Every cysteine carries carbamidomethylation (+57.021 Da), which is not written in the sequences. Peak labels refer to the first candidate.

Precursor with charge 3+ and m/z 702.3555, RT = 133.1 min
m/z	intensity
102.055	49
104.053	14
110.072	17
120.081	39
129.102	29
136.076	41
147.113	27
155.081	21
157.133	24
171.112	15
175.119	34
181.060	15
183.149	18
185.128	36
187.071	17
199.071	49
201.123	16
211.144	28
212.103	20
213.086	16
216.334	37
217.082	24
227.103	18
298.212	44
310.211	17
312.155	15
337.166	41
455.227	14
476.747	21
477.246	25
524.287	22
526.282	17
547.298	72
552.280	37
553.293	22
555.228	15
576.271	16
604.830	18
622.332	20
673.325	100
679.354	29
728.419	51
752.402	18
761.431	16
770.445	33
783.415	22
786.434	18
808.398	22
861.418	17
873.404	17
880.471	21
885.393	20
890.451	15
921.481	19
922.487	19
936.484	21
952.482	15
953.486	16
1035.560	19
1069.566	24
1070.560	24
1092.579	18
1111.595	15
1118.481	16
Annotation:
147.113 y1
728.419 y6
1111.595 y11
604.830 y12++
783.415 y15++
880.471 y17++
217.082 b2
129.102 y1-H2O
547.298 y11-H2O++
936.484 y18-NH3++
199.071 b2-H2O
102.055 a1
212.103 internal PGG
455.227 internal PPPY
552.280 internal PPPPY
136.076 immonium Y
ID: [Acetyl]-SSEPPPPYPGGPTAPLLEEK
How sure: probable, 90%
Other candidates: none close
Precursor mass error: +3.9 ppm
Matched intensity: 31%
Bond coverage: 7 of 19
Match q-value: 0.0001
Order not fixed by the main ion series: S1-S2, P6-Y8, G10-A14, P15-E19
Likely also present: NSDRTPLVSVLLEGPPHSGK (3+), giving y6 622.332, y7 679.354, y8 808.398, y9 921.481, b10 1069.566

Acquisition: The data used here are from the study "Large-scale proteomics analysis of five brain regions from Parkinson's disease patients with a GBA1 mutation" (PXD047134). Sample source (organism): Homo sapiens. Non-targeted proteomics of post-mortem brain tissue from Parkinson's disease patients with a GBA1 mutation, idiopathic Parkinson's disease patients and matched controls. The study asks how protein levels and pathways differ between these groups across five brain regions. Digestion enzyme: trypsin. Instrument used: Q Exactive HF. Fragmentation used: HCD.